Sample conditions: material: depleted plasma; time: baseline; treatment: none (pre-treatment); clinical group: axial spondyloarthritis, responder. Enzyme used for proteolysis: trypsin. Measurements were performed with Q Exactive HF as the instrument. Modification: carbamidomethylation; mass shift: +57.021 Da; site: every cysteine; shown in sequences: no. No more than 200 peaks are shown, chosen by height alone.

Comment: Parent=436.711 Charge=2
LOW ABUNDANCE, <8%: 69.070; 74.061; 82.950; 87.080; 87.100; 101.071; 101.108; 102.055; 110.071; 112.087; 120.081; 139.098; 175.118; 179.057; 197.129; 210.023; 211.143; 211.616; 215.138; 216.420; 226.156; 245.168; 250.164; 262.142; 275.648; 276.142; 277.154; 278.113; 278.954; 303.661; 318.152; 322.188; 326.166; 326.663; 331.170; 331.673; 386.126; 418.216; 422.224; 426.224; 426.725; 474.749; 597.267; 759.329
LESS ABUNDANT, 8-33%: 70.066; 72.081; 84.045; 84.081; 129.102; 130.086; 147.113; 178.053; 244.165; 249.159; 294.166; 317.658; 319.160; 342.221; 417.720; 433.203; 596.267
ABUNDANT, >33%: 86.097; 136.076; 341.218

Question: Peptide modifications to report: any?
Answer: The answer is no.

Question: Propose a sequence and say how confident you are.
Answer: IYYNGDK
Match confidence: very strong, 99%
Not ruled out: nothing close

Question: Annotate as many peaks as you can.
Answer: imm. K-NH3 = 84.08 | imm. L/I = 86.10 | imm. L/I isotope = 87.10 | imm. K = 101.11 | y1-H2O+ = 129.10 | y1-NH3+ = 130.09 | imm. Y = 136.08 | y1+ = 147.11 | a2+ = 249.16 | a2+ isotope = 250.16 | y2+ = 262.14 | b2+ = 277.15 | int. YN = 278.11 | y3+ = 319.16 | y4+ = 433.20 | y5+ = 596.27 | y5+ isotope = 597.27 | y6+ = 759.33